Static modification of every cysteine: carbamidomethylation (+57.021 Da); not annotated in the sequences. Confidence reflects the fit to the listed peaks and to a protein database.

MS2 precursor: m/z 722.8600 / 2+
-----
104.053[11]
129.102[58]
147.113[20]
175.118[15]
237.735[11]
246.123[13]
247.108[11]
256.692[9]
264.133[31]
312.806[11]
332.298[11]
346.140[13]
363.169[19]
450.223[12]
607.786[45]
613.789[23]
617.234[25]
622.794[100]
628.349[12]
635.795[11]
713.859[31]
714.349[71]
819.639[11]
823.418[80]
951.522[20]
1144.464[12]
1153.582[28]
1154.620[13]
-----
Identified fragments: [(104.053, "imm. M"), (129.102, "y1-H2O"), (147.113, "y1"), (264.133, "a2"), (346.140, "b3-NH3"), (363.169, "b3"), (450.223, "y4"), (713.859, "p-H2O²⁺"), (714.349, "p-NH3²⁺"), (823.418, "y7"), (951.522, "y8"), (1153.582, "y10")]
ID: QYAMKPYISSEK 0.99
PTMs: none
Matched intensity: 54%
Backbone bonds with an ion: 6 of 11
From protein: YtzB (BATR1942_12740, A0ABM5M0D2)
Location: 22-33
Order not fixed by the main ion series: Q1-Y2, P6-I8, S9-E11

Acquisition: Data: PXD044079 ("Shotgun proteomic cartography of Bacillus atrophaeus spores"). Taxonomy: Bacillus atrophaeus ATCC 9372. Experimental condition: strain: ATCC 9372; material: spores; extract: SDS-PAGE single band, trypsin digest. For digestion, trypsin was used. Mass spectrometer used: Q Exactive HF.